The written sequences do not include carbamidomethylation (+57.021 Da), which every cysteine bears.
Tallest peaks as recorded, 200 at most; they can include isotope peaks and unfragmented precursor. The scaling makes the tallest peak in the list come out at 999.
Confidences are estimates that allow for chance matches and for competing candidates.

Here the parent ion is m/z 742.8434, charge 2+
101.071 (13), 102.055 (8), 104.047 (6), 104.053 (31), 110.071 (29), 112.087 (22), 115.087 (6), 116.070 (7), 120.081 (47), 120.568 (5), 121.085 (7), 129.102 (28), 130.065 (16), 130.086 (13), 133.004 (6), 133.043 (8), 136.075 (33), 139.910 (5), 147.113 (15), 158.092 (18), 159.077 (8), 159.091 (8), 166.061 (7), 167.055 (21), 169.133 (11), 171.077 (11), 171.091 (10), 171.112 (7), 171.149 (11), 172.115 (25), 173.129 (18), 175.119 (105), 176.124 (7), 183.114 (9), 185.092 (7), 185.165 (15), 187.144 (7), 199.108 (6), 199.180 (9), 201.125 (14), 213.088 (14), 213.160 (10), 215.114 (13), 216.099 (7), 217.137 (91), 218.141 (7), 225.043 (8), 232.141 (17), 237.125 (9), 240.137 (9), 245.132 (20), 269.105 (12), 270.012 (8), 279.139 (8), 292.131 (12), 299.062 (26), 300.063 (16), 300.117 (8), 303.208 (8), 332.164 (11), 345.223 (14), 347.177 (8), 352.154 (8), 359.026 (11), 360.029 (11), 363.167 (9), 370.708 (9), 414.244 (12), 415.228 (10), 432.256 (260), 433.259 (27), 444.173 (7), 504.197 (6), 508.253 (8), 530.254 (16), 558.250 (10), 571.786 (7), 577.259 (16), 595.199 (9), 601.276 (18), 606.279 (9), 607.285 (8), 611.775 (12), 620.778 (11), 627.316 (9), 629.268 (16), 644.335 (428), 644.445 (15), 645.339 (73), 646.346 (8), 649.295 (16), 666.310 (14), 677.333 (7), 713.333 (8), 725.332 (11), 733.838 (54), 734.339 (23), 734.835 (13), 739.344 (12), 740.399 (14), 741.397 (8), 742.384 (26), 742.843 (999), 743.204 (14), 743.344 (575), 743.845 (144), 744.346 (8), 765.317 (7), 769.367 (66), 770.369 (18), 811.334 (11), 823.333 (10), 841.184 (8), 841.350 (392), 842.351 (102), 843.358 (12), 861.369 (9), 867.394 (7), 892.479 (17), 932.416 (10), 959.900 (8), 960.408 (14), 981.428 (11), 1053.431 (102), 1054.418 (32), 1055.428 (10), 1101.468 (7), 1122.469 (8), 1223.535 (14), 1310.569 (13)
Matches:
1) MLSGFAPDPDSLGR + a sodium ion in place of a proton (+21.982 Da) (site open) 90%
Observed mass: 1483.672 Da
Peak identities: [(104.053, "immonium M"), (112.087, "immonium R-NH3"), (120.081, "immonium F"), (121.085, "immonium F 13C"), (158.092, "y1-NH3"), (171.112, "int LG"), (173.129, "int LS-CO"), (175.119, "y1"), (176.124, "y1 13C"), (183.114, "int LS-H2O"), (185.092, "int PD-CO"), (201.125, "int LS"), (213.088, "int PD"), (215.114, "y2-NH3"), (217.137, "a2"), (218.141, "a2 13C"), (232.141, "y2"), (245.132, "b2"), (292.131, "int SGF"), (300.117, "int PDS"), (332.164, "b3"), (345.223, "y3"), (363.167, "int SGFA"), (414.244, "y4-H2O"), (415.228, "y4-NH3"), (432.256, "y4"), (433.259, "y4 13C"), (530.254, "y5-NH3"), (577.259, "y11^2"), (611.775, "y12-H2O^2"), (620.778, "y12^2"), (627.316, "y6-NH3"), (644.335, "y6"), (645.339, "y6 13C"), (646.346, "y6 13C2"), (733.838, "precursor-H2O^2"), (734.339, "precursor-H2O^2 13C"), (734.835, "precursor-H2O^2 13C2"), (742.843, "precursor^2"), (743.344, "precursor^2 13C"), (743.845, "precursor^2 13C2"), (744.346, "precursor^2 13C3"), (823.333, "b8-H2O"), (841.350, "b8"), (842.351, "b8 13C"), (843.358, "b8 13C2"), (861.369, "y8-NH3"), (932.416, "y9-NH3"), (1053.431, "b10"), (1223.535, "y12-NH3"), (1310.569, "b13")]

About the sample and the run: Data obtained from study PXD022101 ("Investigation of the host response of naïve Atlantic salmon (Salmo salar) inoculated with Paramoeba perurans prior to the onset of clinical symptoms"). In terms of species, the sample is from Salmo salar. Sample conditions: material: blood serum. Cleaved with trypsin. The mass spectrometer used was Q Exactive, with HCD as the fragmentation method.